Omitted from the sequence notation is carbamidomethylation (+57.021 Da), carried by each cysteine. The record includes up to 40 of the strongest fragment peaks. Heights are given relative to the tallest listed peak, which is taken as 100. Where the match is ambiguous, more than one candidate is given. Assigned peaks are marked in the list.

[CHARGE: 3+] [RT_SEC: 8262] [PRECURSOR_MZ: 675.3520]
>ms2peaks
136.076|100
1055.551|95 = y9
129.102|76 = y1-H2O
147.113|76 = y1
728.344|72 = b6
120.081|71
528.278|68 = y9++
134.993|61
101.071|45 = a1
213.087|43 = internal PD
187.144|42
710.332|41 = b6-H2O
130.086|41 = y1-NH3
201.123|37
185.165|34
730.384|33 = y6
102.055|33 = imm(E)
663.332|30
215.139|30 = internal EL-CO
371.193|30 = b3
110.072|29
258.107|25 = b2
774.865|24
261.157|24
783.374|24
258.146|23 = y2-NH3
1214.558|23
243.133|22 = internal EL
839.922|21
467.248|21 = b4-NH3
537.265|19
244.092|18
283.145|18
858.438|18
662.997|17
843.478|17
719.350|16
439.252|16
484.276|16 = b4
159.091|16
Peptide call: QELIEDLQPDINQNVQK (99%)
PTMs: none
Calculated mass: 2023.0222 Da
Explained intensity: 54%
Bonds covered: 7 of 16
Protein: Protein Hook homolog 1 (HOOK1, Q9UJC3)
Residues: 568-584
Organism: Homo sapiens
Observed mass: 2023.034 Da
Residues whose order the peaks leave open: Q1-E2, E5-D6, L7-Q8, P9-I11, N12-Q16

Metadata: Organism of origin: Homo sapiens. Conditions of this sample: material: colorectal tissue, microdissected cells (FFPE); clinical group: adenoma. Protease: trypsin. The spectra were recorded with HCD fragmentation.